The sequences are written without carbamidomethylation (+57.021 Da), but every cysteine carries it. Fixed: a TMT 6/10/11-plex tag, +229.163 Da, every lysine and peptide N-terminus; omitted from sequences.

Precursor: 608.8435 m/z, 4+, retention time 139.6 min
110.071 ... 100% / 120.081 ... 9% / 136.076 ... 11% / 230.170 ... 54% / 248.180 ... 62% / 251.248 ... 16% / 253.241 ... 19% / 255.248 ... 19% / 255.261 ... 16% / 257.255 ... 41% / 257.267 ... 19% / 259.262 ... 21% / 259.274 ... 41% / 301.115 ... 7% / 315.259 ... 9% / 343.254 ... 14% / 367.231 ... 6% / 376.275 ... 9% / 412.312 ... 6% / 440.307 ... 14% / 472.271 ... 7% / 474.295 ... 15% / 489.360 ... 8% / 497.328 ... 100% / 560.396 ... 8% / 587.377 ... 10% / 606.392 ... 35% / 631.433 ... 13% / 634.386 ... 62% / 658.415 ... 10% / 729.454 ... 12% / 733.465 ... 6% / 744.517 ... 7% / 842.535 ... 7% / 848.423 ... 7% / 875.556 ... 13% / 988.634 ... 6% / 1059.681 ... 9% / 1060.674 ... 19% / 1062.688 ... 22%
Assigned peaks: 472.271 is b2 | 120.081 is imm F | 230.170 is cleaved tag
Suggested sequence: NQIFMSLKPGVNPPEFR
Match probability: 0.45
Precursor neutral mass: 2431.345 Da
Likely co-fragmented peptide: LMLAALK, charge 2, m/z 609.41; its peaks: 376.275 is y1 | 474.295 is b2 | 489.360 is y2 | 560.396 is y3 | 587.377 is b3 | 631.433 is y4 | 658.415 is b4 | 729.454 is b5 | 744.517 is y5 | 842.535 is b6 | 875.556 is y6

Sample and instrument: Species of origin: Mytilus galloprovincialis. Conditions of this sample: material: oocytes; multiplexed conditions: seawater control, DMSO 1.5 M, ethylene glycol 1.5 M, each cryoprotectant with flash freezing or monitored slow freezing; fraction: 8. Enzyme: trypsin. The measurements were made on LTQ Orbitrap Elite.